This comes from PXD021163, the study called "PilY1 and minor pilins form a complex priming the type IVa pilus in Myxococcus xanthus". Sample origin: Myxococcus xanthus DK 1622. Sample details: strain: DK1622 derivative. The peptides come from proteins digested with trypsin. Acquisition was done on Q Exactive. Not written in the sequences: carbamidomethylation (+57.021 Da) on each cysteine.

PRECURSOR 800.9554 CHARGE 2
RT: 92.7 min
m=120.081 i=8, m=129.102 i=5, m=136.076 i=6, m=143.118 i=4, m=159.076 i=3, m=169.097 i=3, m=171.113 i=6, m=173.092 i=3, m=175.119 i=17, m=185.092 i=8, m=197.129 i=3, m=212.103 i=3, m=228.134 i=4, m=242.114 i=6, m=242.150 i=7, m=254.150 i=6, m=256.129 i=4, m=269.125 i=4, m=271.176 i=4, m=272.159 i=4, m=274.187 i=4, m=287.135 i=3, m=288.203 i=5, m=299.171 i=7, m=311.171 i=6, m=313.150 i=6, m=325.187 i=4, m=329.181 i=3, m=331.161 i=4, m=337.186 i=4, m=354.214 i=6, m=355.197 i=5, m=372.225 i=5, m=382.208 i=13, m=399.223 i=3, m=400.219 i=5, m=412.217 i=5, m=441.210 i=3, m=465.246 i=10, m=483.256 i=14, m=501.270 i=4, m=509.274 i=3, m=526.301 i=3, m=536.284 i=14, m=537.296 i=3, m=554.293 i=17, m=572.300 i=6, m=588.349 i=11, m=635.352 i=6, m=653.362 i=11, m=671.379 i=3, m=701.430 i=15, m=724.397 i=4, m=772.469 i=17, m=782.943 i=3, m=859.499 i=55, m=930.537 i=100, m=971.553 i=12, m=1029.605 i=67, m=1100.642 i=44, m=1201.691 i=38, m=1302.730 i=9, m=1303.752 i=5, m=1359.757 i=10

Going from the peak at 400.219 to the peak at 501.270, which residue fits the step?
The difference is 101.051, which corresponds to threonine (T), residue mass 101.048.

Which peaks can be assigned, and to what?
| m/z | ion |
|---|---|
| 175.119 | y1 +R |
| 274.187 | y2 +V |
| 588.349 | y5 +NSL |
| 701.430 | y6 +I |
| 772.469 | y7 +A |
| 859.499 | y8 +S |
| 930.537 | y9 +A |
| 1029.605 | y10 +V |
| 1100.642 | y11 +A |
| 1201.691 | y12 +T |
| 1302.730 | y13 +T |
| 1359.757 | y14 +G |
| 242.150 | b3 +AGL |
| 299.171 | b4 +G |
| 400.219 | b5 +T |
| 501.270 | b6 +T |
| 572.300 | b7 +A |
| 671.379 | b8 +V |
| 382.208 | b5-H2O |
| 483.256 | b6-H2O |
| 554.293 | b7-H2O |
| 653.362 | b8-H2O |
| 724.397 | b9-H2O |
| 271.176 | a4 |
| 372.225 | a5 |
| 143.118 | int(GL-CO) |
| 159.076 | int(GT) |
| 171.113 | int(GL) |
| 173.092 | int(TA) |
| 228.134 | int(IN) |
| 254.150 | int(LGT-H2O) |
| 272.159 | int(LGT) |
| 329.181 | int(GLGT) |
| 331.161 | int(GTTA) |

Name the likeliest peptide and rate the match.
AGLGTTAVASAINSLVR (confidence 99%)

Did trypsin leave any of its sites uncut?
Missed cleavages: none.